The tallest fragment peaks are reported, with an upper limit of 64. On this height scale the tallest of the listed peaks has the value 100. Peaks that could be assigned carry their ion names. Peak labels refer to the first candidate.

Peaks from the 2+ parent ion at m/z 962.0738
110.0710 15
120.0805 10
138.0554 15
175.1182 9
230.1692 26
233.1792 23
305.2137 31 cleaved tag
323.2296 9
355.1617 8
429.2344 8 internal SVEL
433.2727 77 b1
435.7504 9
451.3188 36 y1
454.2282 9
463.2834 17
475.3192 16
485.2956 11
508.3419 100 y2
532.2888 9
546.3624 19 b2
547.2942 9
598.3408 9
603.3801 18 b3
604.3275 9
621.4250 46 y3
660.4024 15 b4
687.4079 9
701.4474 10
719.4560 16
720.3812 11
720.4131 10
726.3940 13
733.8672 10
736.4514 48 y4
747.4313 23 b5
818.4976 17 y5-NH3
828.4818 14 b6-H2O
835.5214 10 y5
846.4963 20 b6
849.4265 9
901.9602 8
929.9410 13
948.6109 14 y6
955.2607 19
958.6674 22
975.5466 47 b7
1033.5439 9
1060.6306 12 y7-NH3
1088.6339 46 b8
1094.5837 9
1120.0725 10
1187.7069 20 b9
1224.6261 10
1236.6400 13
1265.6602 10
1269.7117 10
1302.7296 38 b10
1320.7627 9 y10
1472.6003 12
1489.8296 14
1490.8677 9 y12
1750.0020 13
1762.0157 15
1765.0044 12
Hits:
1. [TMTpro]-QLGGSVELVDIGK[TMTpro] [secure]
Monoisotopic mass: 1922.1334 Da
Explained intensity: 58%
Bonds covered: 12 of 12
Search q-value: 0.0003
Protein match: Cytosolic non-specific dipeptidase (CNDP2, Q96KP4)
Position in protein: 54-66
Measured neutral mass: 1922.133 Da

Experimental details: The sample under study is from Homo sapiens. Conditions of this sample: run type: fraction series; material: spinal cord tissue; extract: high-pH reversed-phase peptide fraction; fraction: 87. Digestion was done with trypsin. These are HCD spectra acquired on Orbitrap Astral.